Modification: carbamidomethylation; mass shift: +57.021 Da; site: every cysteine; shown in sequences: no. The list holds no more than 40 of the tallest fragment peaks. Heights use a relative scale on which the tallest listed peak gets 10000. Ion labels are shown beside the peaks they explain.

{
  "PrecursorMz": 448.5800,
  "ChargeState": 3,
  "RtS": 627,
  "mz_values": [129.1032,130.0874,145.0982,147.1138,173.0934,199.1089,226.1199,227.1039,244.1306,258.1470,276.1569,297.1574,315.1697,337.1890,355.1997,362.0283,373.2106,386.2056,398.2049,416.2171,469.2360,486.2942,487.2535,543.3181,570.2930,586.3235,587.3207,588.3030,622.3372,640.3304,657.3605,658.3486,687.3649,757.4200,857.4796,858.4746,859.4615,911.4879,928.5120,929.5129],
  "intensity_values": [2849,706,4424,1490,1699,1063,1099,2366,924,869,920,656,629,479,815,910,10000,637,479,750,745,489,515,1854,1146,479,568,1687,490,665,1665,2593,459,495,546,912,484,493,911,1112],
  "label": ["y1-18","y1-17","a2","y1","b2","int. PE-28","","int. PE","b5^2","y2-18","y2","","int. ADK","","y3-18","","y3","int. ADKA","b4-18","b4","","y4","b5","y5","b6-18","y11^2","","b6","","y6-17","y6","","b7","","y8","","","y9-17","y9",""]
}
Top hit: TADKATVNGLPEK
Probability correct: 0.99
Next best: nothing close
Mods: none
Molecular formula: C57H98N16O21
Calculated mass: 1342.7092 Da
Error: +6.6 ppm
Intensity explained: 80%
Cleavages seen: 10 of 12
Protein's organism: Homo sapiens
Residues whose order the peaks leave open: T1-A2, D3-K4

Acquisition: Source species: Homo sapiens. Enzyme used for proteolysis: trypsin. Precursors were fragmented using HCD.